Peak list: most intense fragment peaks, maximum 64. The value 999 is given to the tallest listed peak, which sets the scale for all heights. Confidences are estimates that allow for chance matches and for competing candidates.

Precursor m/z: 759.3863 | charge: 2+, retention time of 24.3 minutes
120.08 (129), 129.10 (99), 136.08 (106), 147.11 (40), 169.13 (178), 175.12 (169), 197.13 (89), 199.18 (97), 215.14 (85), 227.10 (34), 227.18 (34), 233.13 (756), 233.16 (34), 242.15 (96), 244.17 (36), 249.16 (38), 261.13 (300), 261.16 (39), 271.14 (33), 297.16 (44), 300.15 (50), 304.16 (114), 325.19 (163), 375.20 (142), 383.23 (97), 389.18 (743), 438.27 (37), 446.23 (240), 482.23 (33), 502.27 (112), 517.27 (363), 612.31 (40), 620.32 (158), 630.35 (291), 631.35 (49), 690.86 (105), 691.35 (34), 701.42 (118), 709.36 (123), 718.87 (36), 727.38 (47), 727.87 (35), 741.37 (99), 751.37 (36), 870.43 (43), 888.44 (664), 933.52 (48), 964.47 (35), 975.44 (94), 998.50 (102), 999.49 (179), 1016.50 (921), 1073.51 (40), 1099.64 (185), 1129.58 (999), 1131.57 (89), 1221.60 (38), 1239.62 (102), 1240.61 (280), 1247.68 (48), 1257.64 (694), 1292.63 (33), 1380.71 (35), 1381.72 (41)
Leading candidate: M(+15.99)IQLQEELAAAER
ID confidence: firm
Chemical formula: C63H108N18O23S | Precursor error: +1.6 ppm | Backbone bonds with an ion: 10 of 12 | Species: Homo sapiens | Stretches of unproven order: M1-I2
Peak annotations:
120.08 129 none
129.10 99 none
136.08 106 none
147.11 40 none
169.13 178 none
175.12 169 y1
197.13 89 b2-64
199.18 97 none
215.14 85 none
227.10 34 none
227.18 34 none
233.13 756 a2
233.16 34 none
242.15 96 internal IQ
244.17 36 none
249.16 38 none
261.13 300 b2
261.16 39 none
271.14 33 none
297.16 44 none
300.15 50 none
304.16 114 y2
325.19 163 b3-64
375.20 142 y3
383.23 97 none
389.18 743 b3
438.27 37 b4-64
446.23 240 y4
482.23 33 none
502.27 112 b4
517.27 363 y5
612.31 40 b5-18
620.32 158 y11-18(2+)
630.35 291 y6
631.35 49 none
690.86 105 none
691.35 34 none
701.42 118 none
709.36 123 none
718.87 36 none
727.38 47 parent-64(2+)
727.87 35 none
741.37 99 none
751.37 36 none
870.43 43 y8-18
888.44 664 y8
933.52 48 none
964.47 35 none
975.44 94 none
998.50 102 none
999.49 179 none
1016.50 921 y9
1073.51 40 none
1099.64 185 none
1129.58 999 y10
1131.57 89 none
1221.60 38 none
1239.62 102 y11-18
1240.61 280 y11-17
1247.68 48 none
1257.64 694 y11
1292.63 33 none
1380.71 35 none
1381.72 41 none

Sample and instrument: Taxonomy: Homo sapiens. The technique used to fragment the peptides was HCD.